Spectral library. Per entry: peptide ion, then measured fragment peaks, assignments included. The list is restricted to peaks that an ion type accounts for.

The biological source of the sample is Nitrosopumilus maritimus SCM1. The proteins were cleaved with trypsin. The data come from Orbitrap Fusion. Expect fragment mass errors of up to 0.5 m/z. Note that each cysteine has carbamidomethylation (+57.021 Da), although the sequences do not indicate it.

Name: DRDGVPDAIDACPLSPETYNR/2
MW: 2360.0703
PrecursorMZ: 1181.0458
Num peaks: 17
387.20 46 b3
543.25 23 b5
553.31 30 y4
755.37 74 b7
756.41 18 b7 isotope
826.46 12 b8
866.53 12 y7
939.46 17 b9
1054.58 97 b10
1055.52 28 b10 isotope
1076.60 13 y9
1123.57 71 y20++
1257.66 16 a12
1307.68 100 y11
1606.84 49 y14
1607.85 42 y14 isotope
1974.90 22 y18
Certainty: 0.99

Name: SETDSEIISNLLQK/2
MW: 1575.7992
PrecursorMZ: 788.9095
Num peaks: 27
147.12 14 y1
189.12 35 a2
199.09 13 b2-H2O
217.06 54 b2
258.13 12 y2-NH3
275.19 15 y2
318.19 15 b3
388.31 24 y3
415.12 20 b4-H2O
433.25 22 b4
501.39 14 y4
502.25 16 b5-H2O
615.40 16 y5
631.26 29 b6-H2O
649.27 15 b6
702.47 81 y6
703.43 22 y6 isotope
762.37 20 b7
815.55 100 y7
816.50 29 y7 isotope
928.65 68 y8
929.60 23 y8 isotope
1057.68 31 y9
1144.72 33 y10
1145.72 17 y10 isotope
1259.74 20 y11
1360.81 29 y12
Certainty: 0.99

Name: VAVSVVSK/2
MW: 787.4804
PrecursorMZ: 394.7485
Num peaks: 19
129.16 59 y1-H2O
143.13 100 a2
147.14 55 y1
171.17 82 b2
216.20 17 y2-H2O
234.19 55 y2
260.21 24 y5++
315.23 15 y3-H2O
333.25 53 y3
339.25 24 b4-H2O
357.29 27 b4
432.30 16 y4
519.35 60 y5
520.36 17 y5 isotope
537.35 14 b6-H2O
618.41 75 y6
619.40 28 y6 isotope
689.46 80 y7
690.44 25 y7 isotope
Certainty: 0.99